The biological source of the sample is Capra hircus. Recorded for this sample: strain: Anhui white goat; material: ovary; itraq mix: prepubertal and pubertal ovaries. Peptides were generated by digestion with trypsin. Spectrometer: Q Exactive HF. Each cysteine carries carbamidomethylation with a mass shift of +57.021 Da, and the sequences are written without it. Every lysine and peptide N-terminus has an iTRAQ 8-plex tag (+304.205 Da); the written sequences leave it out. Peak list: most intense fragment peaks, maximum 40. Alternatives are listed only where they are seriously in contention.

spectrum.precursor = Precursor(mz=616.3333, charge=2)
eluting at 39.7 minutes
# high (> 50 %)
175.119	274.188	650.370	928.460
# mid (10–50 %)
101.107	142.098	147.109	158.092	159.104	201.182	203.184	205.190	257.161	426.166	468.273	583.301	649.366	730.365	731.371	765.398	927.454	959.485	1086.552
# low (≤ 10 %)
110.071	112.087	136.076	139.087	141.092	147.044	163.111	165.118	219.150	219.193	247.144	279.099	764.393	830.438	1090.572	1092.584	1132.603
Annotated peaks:
* 175.12 = y1 +R
* 274.19 = y2 +V
* 649.37 = y5 +FVE
* 764.39 = y6 +D
* 468.27 = b1 +Y
* 583.30 = b2 +D
* 730.37 = b3 +F
* 158.09 = y1-17
* 257.16 = y2-17
* 219.15 = internal-FV-28
* 247.14 = internal-FV
* 112.09 = Imm-R-17
* 136.08 = Imm-Y
Call: YDFVEVR [high]
Modifications: only the fixed ones
Error: -2.5 ppm
Matched intensity: 47%
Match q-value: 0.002
Neutral mass: 1230.652 Da